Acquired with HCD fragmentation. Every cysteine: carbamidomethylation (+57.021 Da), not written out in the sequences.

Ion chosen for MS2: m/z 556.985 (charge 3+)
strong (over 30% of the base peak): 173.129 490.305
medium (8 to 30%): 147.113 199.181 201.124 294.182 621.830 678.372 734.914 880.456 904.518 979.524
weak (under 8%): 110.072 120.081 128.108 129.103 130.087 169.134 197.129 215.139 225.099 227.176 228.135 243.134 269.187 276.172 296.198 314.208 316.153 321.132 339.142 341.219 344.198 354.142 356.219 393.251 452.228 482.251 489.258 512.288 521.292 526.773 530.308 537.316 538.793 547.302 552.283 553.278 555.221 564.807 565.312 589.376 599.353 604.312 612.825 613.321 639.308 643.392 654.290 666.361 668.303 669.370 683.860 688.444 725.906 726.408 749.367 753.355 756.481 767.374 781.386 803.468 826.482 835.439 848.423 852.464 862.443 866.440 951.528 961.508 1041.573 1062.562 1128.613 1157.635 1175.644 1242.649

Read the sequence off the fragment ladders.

The precursor m/z of 556.985 at charge 3+ translates to a neutral mass of 1667.933 Da.

Reading from the C-terminal end, the y series starts at water plus a proton (19.018):
y1 147.113: +128.095 = K
y2 294.182: +147.069 = F
y3 393.251: +99.069 = V
y4 490.305: +97.054 = P
y5 589.376: +99.071 = V
y6 688.444: +99.068 = V
y7 803.468: +115.024 = D
y8 904.518: +101.050 = T
y9 1041.573: +137.055 = H
y10 1128.613: +87.040 = S
y11 1242.649: +114.036 = N
Beyond the last y ion, up to the whole peptide (MH+): 426.29 = a stretch that the mass alone does not identify

Starting from a proton (1.007), the b series reads from the N-terminus:
b2 201.124: +200.117 = possibly L/I + S, or T + V
b3 314.208: +113.084 = L/I

Across the two ladders, b 314.208 to the complement of y 1242.649: 113.09 = L/I

So far the sequence reads <gap 200.117>LLNSHTDVVPVFK, with masses in place of the unread parts. I and L are not distinguished.

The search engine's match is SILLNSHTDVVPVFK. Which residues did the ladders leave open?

SI weighs 200.116, for the gap of 200.117.
Peptide mass: 1667.925 Da (calculated).

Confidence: 0.99
Explained peaks: a2+ (173.129) | y4+ (490.305) | y2+ (294.182) | b2+ (201.124) | y13++ (734.914) | y12++ (678.372) | y11++ (621.830) | y8+ (904.518) | internal-IL-CO (199.181) | y1+ (147.113) | y9++ (521.292) | immonium F (120.081) | y1-H2O+ (129.103) | y13-NH3++ (726.408) | y3++ (197.129) | y10++ isotope (565.312) | y1-NH3+ (130.087) | y7+ (803.468) | internal-IL (227.176) | y10++ (564.807) | y9-H2O++ (512.288) | y2-H2O+ (276.172) | y5+ (589.376) | y11-NH3++ (613.321) | b3+ (314.208) | y11-H2O++ (612.825) | y9+ (1041.573) | y13-H2O++ (725.906) | internal-PVF (344.198) | y12-H2O++ (669.370) | immonium H (110.072) | y10+ (1128.613) | internal-SH (225.099) | y3+ (393.251) | y6+ (688.444) | y11+ (1242.649) | b10-H2O+ (1062.562) | internal-LN (228.135) | internal-LLN (341.219) | b3-H2O+ (296.198) | internal-LNSH (452.228) | internal-NSH-H2O (321.132) | internal-NSH (339.142) | internal-HTD (354.142) | internal-TDV (316.153) | b9-H2O++ (482.251)